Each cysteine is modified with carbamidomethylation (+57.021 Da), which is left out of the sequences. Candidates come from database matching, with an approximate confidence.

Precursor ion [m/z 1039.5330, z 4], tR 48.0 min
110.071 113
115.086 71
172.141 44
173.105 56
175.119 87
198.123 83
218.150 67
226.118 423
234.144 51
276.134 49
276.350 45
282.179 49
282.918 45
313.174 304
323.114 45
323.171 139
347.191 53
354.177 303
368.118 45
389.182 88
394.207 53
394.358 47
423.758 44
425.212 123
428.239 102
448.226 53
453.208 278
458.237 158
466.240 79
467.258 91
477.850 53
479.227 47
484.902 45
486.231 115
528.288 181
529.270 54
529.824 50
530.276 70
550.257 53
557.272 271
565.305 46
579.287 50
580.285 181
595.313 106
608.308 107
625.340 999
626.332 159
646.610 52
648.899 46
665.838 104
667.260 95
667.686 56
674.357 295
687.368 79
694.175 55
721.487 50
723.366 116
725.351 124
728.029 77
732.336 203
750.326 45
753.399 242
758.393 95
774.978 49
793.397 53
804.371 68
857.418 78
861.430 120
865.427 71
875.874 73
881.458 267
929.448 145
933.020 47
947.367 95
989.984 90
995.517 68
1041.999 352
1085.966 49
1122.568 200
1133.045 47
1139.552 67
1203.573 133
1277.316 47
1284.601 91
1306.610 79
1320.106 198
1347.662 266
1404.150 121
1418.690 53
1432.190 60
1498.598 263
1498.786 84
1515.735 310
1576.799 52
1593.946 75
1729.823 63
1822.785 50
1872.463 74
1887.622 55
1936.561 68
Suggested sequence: LSDHPPTLPLQQHQHQPQPPQYAPAPQQLQQPPQQR picked at isotope +1 (50%); LSDHPPTLPLQQHQHQPQ[+0.9840]PPQYAPAPQQLQQPPQQR (10%); LSDHPPTLPLQQHQHQ[+0.9840]PQPPQYAPAPQQLQQPPQQR (10%); LSDHPPTLPLQQHQHQPQPPQ[+0.9840]YAPAPQQLQQPPQQR (10%); something else (20%)
Explained peaks (top candidate): {"110.071": "immonium H", "175.119": "y1", "313.174": "y5^2", "323.171": "internal PQP", "354.177": "internal QPQ", "389.182": "internal PQY", "394.207": "internal PAPQ", "425.212": "a4", "453.208": "b4", "467.258": "internal PLQQ", "486.231": "internal PPQY", "528.288": "y4", "550.257": "b5", "557.272": "internal PPQYA", "608.308": "y5-NH3", "625.340": "y5", "665.838": "y11-NH3^2", "674.357": "y11^2", "753.399": "y6", "758.393": "y13^2", "861.430": "b8", "865.427": "b15^2", "881.458": "y7", "1347.662": "y35^3", "1498.786": "y13-NH3"}

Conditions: The material is from Homo sapiens. Proteins were cut into peptides with trypsin. Peptides were fragmented with HCD.